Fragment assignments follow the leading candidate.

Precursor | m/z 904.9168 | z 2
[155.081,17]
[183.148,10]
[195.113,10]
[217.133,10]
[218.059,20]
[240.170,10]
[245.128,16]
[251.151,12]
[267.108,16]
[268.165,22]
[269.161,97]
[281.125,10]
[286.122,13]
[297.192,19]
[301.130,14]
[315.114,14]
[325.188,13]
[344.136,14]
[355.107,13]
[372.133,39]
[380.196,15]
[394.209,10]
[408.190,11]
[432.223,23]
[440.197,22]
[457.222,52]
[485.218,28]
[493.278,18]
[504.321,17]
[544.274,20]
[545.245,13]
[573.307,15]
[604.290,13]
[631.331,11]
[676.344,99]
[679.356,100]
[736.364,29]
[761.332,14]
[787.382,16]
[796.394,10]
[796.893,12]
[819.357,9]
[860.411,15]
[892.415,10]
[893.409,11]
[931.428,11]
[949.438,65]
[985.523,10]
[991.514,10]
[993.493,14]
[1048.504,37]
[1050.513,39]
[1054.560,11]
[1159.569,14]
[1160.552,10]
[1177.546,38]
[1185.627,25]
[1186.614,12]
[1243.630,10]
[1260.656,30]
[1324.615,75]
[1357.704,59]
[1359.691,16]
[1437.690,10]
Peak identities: 269.161 y2 +HL, 432.223 y3 +Y, 676.344 y5 +PF, 892.415 y7 +SE, 949.438 y8 +G, 1048.504 y9 +V, 1177.546 y10 +E, 1324.615 y11 +F, 1437.690 y12 +L, 796.394 y14^2 +PG, 218.059 b2 +C(+57.02)G, 315.114 b3 +P, 372.133 b4 +G, 485.218 b5 +L, 761.332 b7 +FE, 251.151 y2-H2O, 787.382 y6-H2O, 931.428 y8-H2O, 344.136 a4, 457.222 a5, 155.081 int GP, 217.133 int PF-CO, 245.128 int PF, 268.165 int PGL, 301.130 int YH, 325.188 int GPGL, 408.190 int PFY, 544.274 int PGLFE, 545.245 int PFYH, 796.893 y14^2 M+1
Peptide matches:
* C(+57.02)GPGLFEVGSEPFYHL (very strong, 99%)
Modified residues: carbamidomethylation on C1
Molecular formula: C84H117N19O24S
Theoretical neutral mass: 1807.8240 Da
From protein: Retinoid isomerohydrolase (RPE65, Q16518)
Specificity: one end was not made by the enzyme

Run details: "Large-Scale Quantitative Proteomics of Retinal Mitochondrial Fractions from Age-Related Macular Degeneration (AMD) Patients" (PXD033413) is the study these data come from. Sample source (organism): Homo sapiens. Digest: trypsin. Data were collected on Orbitrap Fusion Lumos.